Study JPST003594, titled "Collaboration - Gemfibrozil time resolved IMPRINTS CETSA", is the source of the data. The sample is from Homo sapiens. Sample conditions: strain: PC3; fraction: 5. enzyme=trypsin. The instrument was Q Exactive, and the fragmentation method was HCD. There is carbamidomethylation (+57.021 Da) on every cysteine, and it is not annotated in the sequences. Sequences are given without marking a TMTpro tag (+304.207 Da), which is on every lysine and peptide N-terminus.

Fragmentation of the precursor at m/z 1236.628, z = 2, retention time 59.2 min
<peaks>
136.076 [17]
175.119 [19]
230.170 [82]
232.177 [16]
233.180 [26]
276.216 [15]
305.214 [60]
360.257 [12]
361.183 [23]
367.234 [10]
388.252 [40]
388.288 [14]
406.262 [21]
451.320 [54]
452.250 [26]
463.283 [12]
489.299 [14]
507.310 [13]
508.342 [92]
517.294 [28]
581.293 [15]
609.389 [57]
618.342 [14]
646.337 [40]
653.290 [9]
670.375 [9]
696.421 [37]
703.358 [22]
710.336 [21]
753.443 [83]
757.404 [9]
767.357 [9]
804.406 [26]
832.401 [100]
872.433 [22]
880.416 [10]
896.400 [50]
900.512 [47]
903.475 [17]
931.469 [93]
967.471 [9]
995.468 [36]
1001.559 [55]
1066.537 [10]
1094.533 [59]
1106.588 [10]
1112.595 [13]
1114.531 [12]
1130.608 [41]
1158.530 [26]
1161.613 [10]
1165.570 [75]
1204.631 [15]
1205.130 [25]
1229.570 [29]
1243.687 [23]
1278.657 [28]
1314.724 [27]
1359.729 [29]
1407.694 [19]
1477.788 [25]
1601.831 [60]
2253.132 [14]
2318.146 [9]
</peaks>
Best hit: M[Oxidation]EEGEVYAIETFGSTGK 0.99
Modifications: oxidation on M1
Elemental formula: C96[13C]14H172N20[15N]4O37S
Theoretical neutral mass: 2471.2387 Da
Intensity explained: 70%
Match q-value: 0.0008
Source protein: Methionine aminopeptidase 2 (METAP2, P50579)
Position in protein: 355-371
Order taken from the database: none
What each peak is: 136.076: imm Y; 305.214: whole tag; 451.320: y1; 452.250: b1; 508.342: y2; 517.294: b2-CH4SO; 581.293: b2; 609.389: y3; 646.337: b3-CH4SO; 696.421: y4; 703.358: b4-CH4SO; 710.336: b3; 753.443: y5; 767.357: b4; 832.401: b5-CH4SO; 896.400: b5; 900.512: y6; 931.469: b6-CH4SO; 967.471: a6; 995.468: b6; 1001.559: y7; 1094.533: b7-CH4SO; 1112.595: y8-H2O; 1130.608: y8; 1158.530: b7; 1165.570: b8-CH4SO; 1204.631: p-CH4SO^2; 1205.130: p-CH4SO^2 isotope; 1229.570: b8; 1243.687: y9; 1278.657: b9-CH4SO; 1314.724: y10; 1407.694: b10-CH4SO; 1477.788: y11